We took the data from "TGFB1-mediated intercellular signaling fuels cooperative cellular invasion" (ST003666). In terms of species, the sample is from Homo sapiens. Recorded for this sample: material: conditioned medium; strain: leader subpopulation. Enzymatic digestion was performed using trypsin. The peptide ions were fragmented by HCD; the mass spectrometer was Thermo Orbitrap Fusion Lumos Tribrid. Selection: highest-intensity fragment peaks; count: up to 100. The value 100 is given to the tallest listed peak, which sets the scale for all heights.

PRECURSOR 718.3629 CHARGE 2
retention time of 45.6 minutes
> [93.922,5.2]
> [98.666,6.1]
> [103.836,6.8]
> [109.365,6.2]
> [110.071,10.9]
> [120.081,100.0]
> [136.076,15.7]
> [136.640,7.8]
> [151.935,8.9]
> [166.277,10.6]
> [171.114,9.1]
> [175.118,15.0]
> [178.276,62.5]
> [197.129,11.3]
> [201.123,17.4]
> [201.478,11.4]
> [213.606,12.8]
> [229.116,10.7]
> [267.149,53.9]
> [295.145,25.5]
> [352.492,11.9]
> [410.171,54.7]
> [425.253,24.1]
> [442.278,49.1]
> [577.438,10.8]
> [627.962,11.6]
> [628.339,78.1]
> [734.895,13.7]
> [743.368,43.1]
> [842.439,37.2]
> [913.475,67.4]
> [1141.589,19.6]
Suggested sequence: FFDIAVDGEPLGR
Certainty: 0.99
Mass error: -2.1 ppm
Backbone bonds with an ion: 8 of 12
Species: Homo sapiens
Specificity: one end was not made by the enzyme
Annotated peaks: {"y1+": 175.118, "y4+": 442.278, "y6+": 628.339, "y7+": 743.368, "y8+": 842.439, "y9+": 913.475, "y11+": 1141.589, "b2+": 295.145, "b3+": 410.171, "y4-NH3+": 425.253, "a2+": 267.149, "AV internal": 171.114, "immonium F": 120.081}